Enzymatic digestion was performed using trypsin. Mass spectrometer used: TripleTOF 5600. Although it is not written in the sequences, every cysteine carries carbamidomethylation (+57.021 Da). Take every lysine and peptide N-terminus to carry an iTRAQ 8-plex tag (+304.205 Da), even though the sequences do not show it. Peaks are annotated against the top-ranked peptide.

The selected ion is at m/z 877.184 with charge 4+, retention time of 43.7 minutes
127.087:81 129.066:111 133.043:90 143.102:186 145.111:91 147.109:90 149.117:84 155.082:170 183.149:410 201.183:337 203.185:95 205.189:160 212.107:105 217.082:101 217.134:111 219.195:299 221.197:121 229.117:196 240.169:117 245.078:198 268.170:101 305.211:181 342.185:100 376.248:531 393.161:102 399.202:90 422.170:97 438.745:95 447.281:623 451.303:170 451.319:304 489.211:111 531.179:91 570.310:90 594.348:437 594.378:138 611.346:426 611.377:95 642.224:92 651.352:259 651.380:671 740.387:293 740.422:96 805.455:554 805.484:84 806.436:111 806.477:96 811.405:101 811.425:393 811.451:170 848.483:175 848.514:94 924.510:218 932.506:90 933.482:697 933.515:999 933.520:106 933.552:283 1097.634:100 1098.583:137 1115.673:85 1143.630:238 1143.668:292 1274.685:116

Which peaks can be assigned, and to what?
451.319 (y1 +K); 611.346 (y2 +C); 740.387 (y3 +E); 811.425 (y4 +A); 924.510 (y5 +L); 1098.583 (y7 +SS); 376.248 (b1 +A); 447.281 (b2 +A); 594.348 (b3 +F); 651.380 (b4 +G); 805.455 (b6 +PG); 933.515 (b8 +AG); 1143.630 (b10 +PI); 1274.685 (b11 +M); 127.087 (internal GP-CO); 129.066 (internal GA); 155.082 (internal GP); 217.082 (internal ES); 229.117 (internal LD); 245.078 (internal DE); 342.185 (internal PIM); 399.202 (internal GPIM); 133.043 (Imm-C(cam)); 305.211 (cleaved tag)

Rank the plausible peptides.
AAFGPGAGPIMLDEVECTGTESSLAECK (99%)

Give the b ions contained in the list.
b1, b2, b3, b4, b6, b8, b10 and b11.